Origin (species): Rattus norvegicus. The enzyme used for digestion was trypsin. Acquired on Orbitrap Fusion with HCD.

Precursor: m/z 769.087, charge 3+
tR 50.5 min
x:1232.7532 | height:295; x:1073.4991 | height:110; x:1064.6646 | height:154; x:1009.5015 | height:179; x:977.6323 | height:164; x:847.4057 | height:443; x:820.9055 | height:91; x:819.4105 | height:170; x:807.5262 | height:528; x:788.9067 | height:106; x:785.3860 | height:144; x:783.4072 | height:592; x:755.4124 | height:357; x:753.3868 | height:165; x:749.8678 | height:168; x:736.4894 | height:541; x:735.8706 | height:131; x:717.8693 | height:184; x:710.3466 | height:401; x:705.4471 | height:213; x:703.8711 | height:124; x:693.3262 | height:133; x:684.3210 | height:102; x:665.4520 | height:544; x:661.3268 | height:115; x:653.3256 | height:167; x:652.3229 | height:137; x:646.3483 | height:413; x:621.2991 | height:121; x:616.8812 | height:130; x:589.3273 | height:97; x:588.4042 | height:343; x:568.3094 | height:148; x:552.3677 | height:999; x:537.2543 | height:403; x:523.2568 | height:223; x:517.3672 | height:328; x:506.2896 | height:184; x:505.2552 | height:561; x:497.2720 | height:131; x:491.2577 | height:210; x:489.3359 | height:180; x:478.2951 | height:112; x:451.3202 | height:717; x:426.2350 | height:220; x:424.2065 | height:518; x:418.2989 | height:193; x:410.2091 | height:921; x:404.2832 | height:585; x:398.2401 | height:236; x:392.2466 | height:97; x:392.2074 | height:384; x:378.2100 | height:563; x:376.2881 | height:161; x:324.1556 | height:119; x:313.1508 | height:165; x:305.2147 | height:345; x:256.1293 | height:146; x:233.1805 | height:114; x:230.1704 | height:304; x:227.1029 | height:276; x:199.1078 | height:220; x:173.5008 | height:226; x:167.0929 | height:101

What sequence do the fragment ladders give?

A neutral mass of 2304.239 Da follows from the precursor at m/z 769.087 with charge 3+.

Start at 19.018 (water plus a proton) and follow the y series from the C-terminus:
y1 451.3202: +432.3024 = K(+304.21)
y2 552.3677: +101.0475 = T
y3 665.4520: +113.0843 = L/I
y4 736.4894: +71.0374 = A
y5 807.5262: +71.0368 = A
y7 977.6323: +170.1061 = a gap that could be A + V, or G + L/I
y8 1064.6646: +87.0323 = S
y10 1232.7532: +168.0886 = a gap that could be A + P
MH+ minus the last y ion: 1072.49 = an open gap

b-ion ladder, read starting at the N-terminus, from a single proton (1.007):
b1 392.2466: +391.2393 = S with the terminal +304.21
b2 506.2896: +114.0430 = N
b3 653.3256: +147.0360 = M(+15.99)
b4 710.3466: +57.0210 = G
b5 847.4057: +137.0591 = H
b7 1073.4991: +226.0934 = a gap that could be E + P

That gives [+304.2071]-SNM[+15.9949]GH[226.0934 Da][168.0886 Da]S[170.1061 Da]AALTK[+304.2071]; these steps do not settle the rest. I and L are not distinguished.

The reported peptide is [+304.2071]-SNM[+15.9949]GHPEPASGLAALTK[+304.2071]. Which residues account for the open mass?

PE weighs 226.095, for the gap of 226.0934.
PA weighs 168.090, for the gap of 168.0886.
GL weighs 170.106, for the gap of 170.1061.
Peptide mass: 2304.239 Da (calculated).

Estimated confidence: very high, 99%
Matched peaks: 451.32 = y1, 552.37 = y2, 665.45 = y3, 736.49 = y4, 807.53 = y5, 977.63 = y7, 1064.66 = y8, 1232.75 = y10, 616.88 = y10^2, 392.25 = b1, 506.29 = b2, 653.33 = b3, 710.35 = b4, 847.41 = b5, 424.21 = b5^2, 1073.50 = b7, 537.25 = b7^2, 621.30 = b9^2, 693.33 = b11^2, 749.87 = b12^2, 785.39 = b13^2, 820.91 = b14^2, 589.33 = b3-CH4SO, 646.35 = b4-CH4SO, 783.41 = b5-CH4SO, 1009.50 = b7-CH4SO, 684.32 = b11-H2O^2, 478.30 = a2, 819.41 = a5, 199.11 = PE-CO internal, 227.10 = PE internal, 256.13 = PAS internal, 313.15 = PASG internal, 324.16 = PEP internal, 426.24 = PASGL internal, 497.27 = PASGLA internal, 305.21 = intact tag